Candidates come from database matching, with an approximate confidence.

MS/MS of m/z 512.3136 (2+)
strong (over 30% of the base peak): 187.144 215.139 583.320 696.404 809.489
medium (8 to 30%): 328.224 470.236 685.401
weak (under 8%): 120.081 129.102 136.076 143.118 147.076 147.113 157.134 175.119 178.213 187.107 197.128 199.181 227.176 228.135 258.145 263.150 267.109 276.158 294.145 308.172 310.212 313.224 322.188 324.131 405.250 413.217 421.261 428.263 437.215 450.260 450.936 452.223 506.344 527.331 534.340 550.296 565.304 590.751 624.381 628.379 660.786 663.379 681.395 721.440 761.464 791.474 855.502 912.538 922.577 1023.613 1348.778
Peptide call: TILLLGHEK (prob. 85%) or TLLLLGHEK (prob. 15%)
Molecular formula: C47H82N12O13; Observed mass: 1022.613 Da
Peak assignments (best match): y1-H2O at 129.10 | y1 at 147.11 | a2 at 187.14 | b2-H2O at 197.13 | int IL-CO at 199.18 | b2 at 215.14 | int IL at 227.18 | y2-H2O at 258.15 | int HE at 267.11 | y2 at 276.16 | int LGH at 308.17 | b3-H2O at 310.21 | int GHE at 324.13 | b3 at 328.22 | y7++ at 405.25 | y3 at 413.22 | int LGHE at 437.22 | y4-H2O at 452.22 | y4 at 470.24 | y5 at 583.32 | y6 at 696.40 | y7-H2O at 791.47 | y7 at 809.49 | y8 at 922.58

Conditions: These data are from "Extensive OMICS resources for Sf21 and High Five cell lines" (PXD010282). Species listed for the study: Spodoptera frugiperda and Trichoplusia ni. Sample details: strain: High Five; material: cells; extract: tryptic peptides, high pH reversed-phase prefractionated; method: MaxQuant Andromeda peak list, HCD FTMS. Digestion of the proteins employed trypsin. Processing: isotope clusters collapsed and converted to charge 1; other peaks left as measured.